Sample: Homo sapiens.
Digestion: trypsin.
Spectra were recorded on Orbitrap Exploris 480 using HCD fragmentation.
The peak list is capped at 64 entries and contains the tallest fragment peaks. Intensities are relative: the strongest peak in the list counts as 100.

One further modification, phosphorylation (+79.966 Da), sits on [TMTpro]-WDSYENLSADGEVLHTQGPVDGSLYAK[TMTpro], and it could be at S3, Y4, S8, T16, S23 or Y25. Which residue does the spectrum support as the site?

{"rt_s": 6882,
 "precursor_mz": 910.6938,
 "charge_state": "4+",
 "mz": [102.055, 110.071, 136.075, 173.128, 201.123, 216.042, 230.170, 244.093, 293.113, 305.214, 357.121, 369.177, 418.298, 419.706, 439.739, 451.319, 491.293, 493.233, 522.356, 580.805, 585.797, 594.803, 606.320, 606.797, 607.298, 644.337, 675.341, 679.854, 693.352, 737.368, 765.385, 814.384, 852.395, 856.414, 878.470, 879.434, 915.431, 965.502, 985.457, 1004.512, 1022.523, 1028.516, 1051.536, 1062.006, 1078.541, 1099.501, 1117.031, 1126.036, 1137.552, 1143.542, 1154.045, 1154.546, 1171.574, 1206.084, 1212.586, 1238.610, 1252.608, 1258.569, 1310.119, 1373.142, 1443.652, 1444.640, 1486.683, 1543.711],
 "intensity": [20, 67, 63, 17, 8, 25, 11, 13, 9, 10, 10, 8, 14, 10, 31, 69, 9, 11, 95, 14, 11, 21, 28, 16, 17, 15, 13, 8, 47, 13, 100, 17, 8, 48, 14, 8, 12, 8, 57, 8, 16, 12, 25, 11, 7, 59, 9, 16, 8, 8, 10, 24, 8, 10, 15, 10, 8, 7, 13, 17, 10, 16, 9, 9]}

The answer is Y25, corresponding to [TMTpro]-WDSYENLSADGEVLHTQGPVDGSLY[Phospho]AK[TMTpro]. The modification must be on Y25, not on S23, to fit y4^2 at 439.739, y3 at 765.385 and y4 at 878.470. Judged by y4^2 at 439.739, y3 at 765.385 and y6 at 1022.523, the fit is to Y25 and not to T16. y4^2 at 439.739, y3 at 765.385 and y6 at 1022.523: consistent with Y25, not with S8.

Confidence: confident
Peak labels:
- 102.055: immonium E
- 110.071: immonium H
- 136.075: immonium Y
- 173.128: internal LS-CO
- 201.123: internal LS
- 216.042: immonium Y(ph)
- 244.093: internal EN
- 293.113: internal YE
- 305.214: intact tag
- 357.121: internal LY[Phospho]
- 369.177: internal GPVD
- 439.739: y4^2
- 451.319: y1
- 491.293: b1
- 522.356: y2
- 606.320: b2
- 675.341: b3-H2O
- 693.352: b3
- 765.385: y3
- 856.414: b4
- 878.470: y4
- 965.502: y5
- 985.457: b5
- 1004.512: y6-H2O
- 1022.523: y6
- 1099.501: b6
- 1117.031: b17-NH3^2
- 1137.552: y7
- 1154.045: b18^2
- 1154.546: b18^2+i
- 1206.084: y20-NH3^2
- 1212.586: b7
- 1373.142: b23-NH3^2